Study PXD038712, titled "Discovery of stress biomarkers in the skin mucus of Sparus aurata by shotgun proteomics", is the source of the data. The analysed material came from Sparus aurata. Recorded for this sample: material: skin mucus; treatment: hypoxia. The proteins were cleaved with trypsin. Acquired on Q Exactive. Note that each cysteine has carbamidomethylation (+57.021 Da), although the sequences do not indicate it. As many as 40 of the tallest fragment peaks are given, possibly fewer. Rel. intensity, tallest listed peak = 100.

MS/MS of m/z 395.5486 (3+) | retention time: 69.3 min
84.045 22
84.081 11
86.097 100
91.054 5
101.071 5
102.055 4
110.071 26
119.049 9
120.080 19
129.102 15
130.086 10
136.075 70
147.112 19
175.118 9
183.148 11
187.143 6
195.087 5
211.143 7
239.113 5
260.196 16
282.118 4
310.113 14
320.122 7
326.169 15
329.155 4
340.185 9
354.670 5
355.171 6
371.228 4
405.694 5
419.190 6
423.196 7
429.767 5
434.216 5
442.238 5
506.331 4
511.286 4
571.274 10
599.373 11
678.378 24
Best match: YN(+0.98)GHLPIEIK
Certainty: 70%
Other possibilities: other 30%
Neutral mass: 1183.624 Da
Annotation: [(86.097, "imm L/I"), (136.075, "imm Y"), (110.071, "imm H"), (84.045, "imm E-H2O"), (147.112, "y1"), (260.196, "y2"), (129.102, "y1-H2O"), (310.113, "int N(+0.98)GH"), (84.081, "imm K-NH3"), (183.148, "int LP-CO"), (599.373, "y5"), (130.086, "y1-NH3"), (340.185, "int PIE"), (423.196, "int N(+0.98)GHL"), (211.143, "int LP"), (195.087, "int GH"), (511.286, "y9++"), (371.228, "y3-H2O"), (102.055, "imm E")]